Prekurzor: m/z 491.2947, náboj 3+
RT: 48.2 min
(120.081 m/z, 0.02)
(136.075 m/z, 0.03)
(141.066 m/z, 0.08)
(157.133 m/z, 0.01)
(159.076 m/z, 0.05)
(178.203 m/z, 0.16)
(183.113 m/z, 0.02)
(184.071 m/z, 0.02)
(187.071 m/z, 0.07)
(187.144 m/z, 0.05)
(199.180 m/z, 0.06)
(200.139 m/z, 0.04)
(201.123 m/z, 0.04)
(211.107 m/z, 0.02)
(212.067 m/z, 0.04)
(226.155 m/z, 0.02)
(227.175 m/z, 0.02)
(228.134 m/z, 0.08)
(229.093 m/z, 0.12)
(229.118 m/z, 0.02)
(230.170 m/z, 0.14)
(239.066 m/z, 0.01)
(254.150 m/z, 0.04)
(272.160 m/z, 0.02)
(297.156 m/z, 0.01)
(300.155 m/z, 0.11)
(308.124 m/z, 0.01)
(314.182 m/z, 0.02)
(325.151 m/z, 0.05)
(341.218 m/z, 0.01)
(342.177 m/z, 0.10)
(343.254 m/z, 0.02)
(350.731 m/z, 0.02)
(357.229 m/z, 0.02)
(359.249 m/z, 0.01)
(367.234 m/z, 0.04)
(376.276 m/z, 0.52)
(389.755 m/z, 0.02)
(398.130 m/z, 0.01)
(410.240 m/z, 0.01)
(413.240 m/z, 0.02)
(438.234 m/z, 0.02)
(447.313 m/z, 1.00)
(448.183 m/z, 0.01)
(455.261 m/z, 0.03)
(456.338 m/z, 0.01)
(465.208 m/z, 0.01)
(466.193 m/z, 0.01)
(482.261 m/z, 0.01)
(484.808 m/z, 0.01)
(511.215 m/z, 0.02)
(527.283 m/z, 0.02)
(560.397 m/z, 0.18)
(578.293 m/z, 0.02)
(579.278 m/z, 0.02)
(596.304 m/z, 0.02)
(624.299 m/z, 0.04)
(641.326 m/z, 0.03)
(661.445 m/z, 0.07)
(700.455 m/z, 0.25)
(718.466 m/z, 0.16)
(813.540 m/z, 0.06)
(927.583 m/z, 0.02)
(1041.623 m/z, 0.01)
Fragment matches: a2 (159.076); b2 (187.071); internal LI-CO (199.180); internal IN-CO (200.139); internal DL-CO (201.123); internal LI (227.175); internal IN (228.134); internal NN (229.093); internal DL (229.118); cleaved tag (230.170); a3 (272.160); b3 (300.155); internal LIN (341.218); internal INN (342.177); y5-H2O^2+ (350.731); y1-NH3 (359.249); y1 (376.276); b4 (413.240); y2 (447.313); internal LINN (455.261); b5 (527.283); y3 (560.397); b6-NH3 (624.299); b6 (641.326); y4 (661.445); y5-H2O (700.455); y5 (718.466); y6-H2O (813.540); y7-H2O (927.583); y8-H2O (1041.623)
Plausible peptides: {"ADLINNLGTIAK(+229.16)": "99%"}
Modifications: a TMT 6/10/11-plex tag on K12
Elemental formula: C62[13C]4H115N16[15N]O20
Precursor mass error: +0.9 ppm
Explained intensity: 78%
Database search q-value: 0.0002
Observed mass: 1470.862 Da
Order not shown by the fragments: A1-D2

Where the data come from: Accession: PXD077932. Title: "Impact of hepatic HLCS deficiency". The sample originates from Mus musculus. Experimental condition: run type: fraction series; material: liver; genotype: Hlcs floxed; time: 24 h fasted; tmt mix: eGFP-injected control and iCre-injected Hlcs liver knockout; fraction: 2. Digestion was done with trypsin. Fragmentation: HCD; instrument: Orbitrap Fusion Lumos.